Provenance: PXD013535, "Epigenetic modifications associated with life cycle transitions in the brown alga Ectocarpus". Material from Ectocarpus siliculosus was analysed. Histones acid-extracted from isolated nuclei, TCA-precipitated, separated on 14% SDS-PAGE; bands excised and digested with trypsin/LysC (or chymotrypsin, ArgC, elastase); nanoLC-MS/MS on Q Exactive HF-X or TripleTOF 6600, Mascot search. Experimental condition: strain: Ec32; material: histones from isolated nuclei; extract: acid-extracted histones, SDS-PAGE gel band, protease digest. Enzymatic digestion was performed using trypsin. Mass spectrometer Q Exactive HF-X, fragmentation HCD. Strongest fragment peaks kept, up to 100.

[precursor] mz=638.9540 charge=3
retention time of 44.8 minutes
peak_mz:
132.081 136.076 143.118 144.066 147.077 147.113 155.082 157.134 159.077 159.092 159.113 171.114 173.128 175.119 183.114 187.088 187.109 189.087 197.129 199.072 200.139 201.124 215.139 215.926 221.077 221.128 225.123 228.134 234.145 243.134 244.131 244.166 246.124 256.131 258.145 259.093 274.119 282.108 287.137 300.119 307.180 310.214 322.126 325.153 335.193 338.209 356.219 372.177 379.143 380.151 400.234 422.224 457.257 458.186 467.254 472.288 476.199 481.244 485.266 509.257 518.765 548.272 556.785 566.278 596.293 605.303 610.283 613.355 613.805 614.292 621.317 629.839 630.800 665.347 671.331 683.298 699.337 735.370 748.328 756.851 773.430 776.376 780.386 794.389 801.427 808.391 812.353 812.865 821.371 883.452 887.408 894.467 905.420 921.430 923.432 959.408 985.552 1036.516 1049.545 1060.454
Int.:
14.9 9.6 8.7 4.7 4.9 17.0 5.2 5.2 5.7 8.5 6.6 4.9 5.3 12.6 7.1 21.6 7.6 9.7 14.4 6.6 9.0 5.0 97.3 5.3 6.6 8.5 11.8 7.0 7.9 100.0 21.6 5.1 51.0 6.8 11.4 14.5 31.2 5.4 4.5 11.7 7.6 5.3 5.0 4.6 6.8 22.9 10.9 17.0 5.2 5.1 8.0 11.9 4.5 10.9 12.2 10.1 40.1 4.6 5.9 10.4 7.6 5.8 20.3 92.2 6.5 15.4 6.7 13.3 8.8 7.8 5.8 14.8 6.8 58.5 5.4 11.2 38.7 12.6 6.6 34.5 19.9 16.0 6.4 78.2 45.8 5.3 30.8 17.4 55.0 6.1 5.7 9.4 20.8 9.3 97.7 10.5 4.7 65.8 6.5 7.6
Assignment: SWEDGNNPTWDGRPAGR (99%)
Formula: C81H115N27O28
Monoisotopic mass: 1913.8405 Da
Error: -0.2 ppm
Intensity explained: 18%
Bond coverage: 8 of 16
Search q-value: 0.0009
Protein match: Store-operated calcium entry-associated regulatory factor (Esi_0277_0014, D8LJV5)
Organism: Ectocarpus siliculosus
Observed mass: 1913.840 Da
Residues whose order the peaks leave open: S1-W2, G5-N6, P8-D11, G12-R13, P14-G16
Matched peaks:
175.119 y1
400.234 y4
613.355 y6
307.180 y6(2+)
556.785 y10(2+)
613.805 y11(2+)
699.337 y13(2+)
756.851 y14(2+)
821.371 y15(2+)
274.119 b2
548.272 y10-NH3(2+)
812.865 y15-NH3(2+)
246.124 a2
159.092 immonium W